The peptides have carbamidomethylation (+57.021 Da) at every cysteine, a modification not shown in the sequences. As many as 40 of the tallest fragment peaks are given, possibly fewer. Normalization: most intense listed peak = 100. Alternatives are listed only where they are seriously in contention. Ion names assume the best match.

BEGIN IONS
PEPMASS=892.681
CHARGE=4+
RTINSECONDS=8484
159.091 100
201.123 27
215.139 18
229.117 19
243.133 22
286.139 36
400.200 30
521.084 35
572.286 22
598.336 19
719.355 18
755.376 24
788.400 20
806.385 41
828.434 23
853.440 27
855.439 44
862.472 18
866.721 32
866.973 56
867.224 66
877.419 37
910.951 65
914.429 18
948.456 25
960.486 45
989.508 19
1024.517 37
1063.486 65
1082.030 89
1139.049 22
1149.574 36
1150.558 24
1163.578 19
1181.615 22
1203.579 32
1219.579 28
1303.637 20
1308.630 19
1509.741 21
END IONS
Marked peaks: 159.091 immonium W | 201.123 internal SL | 286.139 internal VDA | 400.200 y3 | 572.286 y5 | 598.336 b5 | 719.355 y6 | 755.376 b14 2+ | 806.385 y7 | 853.440 b16 2+ | 855.439 b8 | 877.419 y8 | 910.951 b17 2+ | 948.456 y9 | 960.486 b18 2+ | 1024.517 b19 2+ | 1063.486 y10 | 1082.030 b20 2+ | 1203.579 b22 2+ | 1219.579 y12 | 1509.741 b14
Matches:
1. VIFHTDAAPSLGHYPVDVQDWGVDAASFTAHLM - 0.99
Chemical formula: C163H235N41O48S | Theoretical neutral mass: 3566.6929 Da | Intensity explained: 62% | Cleavages seen: 17 of 32 | Taxon: Aquifex aeolicus | Precursor neutral mass: 3566.695 Da | Order not fixed by the main ion series: V1-T5, D6-A8, P9-Y14, P15-V16, T29-A30, H31-M33

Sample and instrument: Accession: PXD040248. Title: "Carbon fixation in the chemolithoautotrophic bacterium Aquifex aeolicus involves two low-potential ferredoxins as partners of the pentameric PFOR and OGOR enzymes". Sample origin: Aquifex aeolicus. Recorded for this sample: strain: VF5; material: cells; medium: SME mineral medium with H2/CO2 and thiosulfate; time: late exponential phase; extract: soluble fraction. The proteins underwent trypsin digestion. Fragmentation was carried out by HCD, with Q Exactive as the instrument.